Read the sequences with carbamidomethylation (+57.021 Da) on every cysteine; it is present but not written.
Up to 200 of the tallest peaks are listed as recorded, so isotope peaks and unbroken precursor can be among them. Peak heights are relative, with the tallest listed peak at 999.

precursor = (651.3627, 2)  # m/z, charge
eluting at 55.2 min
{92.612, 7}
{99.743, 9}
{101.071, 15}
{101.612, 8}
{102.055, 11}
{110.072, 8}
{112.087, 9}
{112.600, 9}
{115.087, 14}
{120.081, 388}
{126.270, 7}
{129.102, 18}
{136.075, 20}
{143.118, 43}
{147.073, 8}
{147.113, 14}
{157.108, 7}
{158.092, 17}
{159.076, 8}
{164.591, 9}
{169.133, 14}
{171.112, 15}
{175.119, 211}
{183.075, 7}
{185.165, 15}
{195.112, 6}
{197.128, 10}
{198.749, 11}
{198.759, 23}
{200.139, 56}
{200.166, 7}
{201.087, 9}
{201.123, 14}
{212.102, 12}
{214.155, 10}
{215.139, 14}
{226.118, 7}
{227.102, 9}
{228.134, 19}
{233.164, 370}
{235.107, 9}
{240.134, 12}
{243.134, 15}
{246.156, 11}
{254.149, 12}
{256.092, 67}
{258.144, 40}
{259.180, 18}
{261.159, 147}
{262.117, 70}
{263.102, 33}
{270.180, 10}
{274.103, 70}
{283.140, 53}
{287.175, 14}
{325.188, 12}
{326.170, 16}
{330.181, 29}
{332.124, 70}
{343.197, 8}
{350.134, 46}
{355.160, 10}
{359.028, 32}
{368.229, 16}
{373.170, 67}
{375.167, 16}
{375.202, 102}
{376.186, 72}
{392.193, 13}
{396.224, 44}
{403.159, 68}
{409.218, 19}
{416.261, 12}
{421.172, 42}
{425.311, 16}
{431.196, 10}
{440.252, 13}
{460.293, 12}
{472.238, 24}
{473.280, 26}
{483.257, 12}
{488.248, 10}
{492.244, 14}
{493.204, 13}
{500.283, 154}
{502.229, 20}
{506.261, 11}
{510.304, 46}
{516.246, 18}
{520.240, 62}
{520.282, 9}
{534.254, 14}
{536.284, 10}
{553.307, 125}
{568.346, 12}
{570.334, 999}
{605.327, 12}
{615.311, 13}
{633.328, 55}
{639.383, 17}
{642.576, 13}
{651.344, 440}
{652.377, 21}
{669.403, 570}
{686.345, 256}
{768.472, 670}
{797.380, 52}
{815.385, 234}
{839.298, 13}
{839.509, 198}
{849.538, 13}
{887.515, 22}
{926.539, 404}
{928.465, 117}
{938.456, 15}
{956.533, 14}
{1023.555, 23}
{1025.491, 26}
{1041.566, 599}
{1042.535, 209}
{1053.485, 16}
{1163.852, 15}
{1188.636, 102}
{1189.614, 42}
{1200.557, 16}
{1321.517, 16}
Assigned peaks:
- 175.119: y1 +R
- 416.261: y4 +GAL
- 473.280: y5 +G
- 570.334: y6 +P
- 669.403: y7 +V
- 768.472: y8 +V
- 839.509: y9 +A
- 926.539: y10 +S
- 1041.566: y11 +D
- 1188.636: y12 +F
- 261.159: b2 +IF
- 376.186: b3 +D
- 534.254: b5 +SA
- 633.328: b6 +V
- 157.108: y1-H2O
- 158.092: y1-NH3
- 553.307: y6-NH3
- 1023.555: y11-H2O
- 516.246: b5-H2O
- 615.311: b6-H2O
- 233.164: a2
- 506.261: a5
- 605.327: a6
- 143.118: internal AV-CO
- 159.076: internal SA
- 169.133: internal VP-CO
- 171.112: internal AV
- 197.128: internal VP
- 212.102: internal PGG
- 235.107: internal FD-CO
- 240.134: internal SAV-H2O
- 254.149: internal VPG
- 256.092: internal DSA-H2O
- 258.144: internal SAV
- 263.102: internal FD
- 270.180: internal AVV
- 274.103: internal DSA
- 283.140: internal PGGA
- 332.124: internal FDS-H2O
- 350.134: internal FDS
- 373.170: internal DSAV
- 396.224: internal PGGAL
- 421.172: internal FDSA
- 112.087: imm(R-NH3)
- 120.081: imm(F)
Candidates, best first:
1. IFDSAVVPGGALR, firm, 99%
Modified residues: none; Formula: C59H96N16O17; Theoretical neutral mass: 1300.7139 Da; Measured neutral mass: 1300.711 Da
Probably co-isolated: IFNIEGEPLDR, charge 2, m/z 651.84; its peaks: b3 375.202, y4 500.283, y6 686.345, y7 815.385

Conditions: The material is from Schistosoma mansoni. Conditions of this sample: material: esophageal fragment of adult worm; time: adult, 45 days after mouse infection. The peptides result from digestion with trypsin. The data come from Q Exactive HF.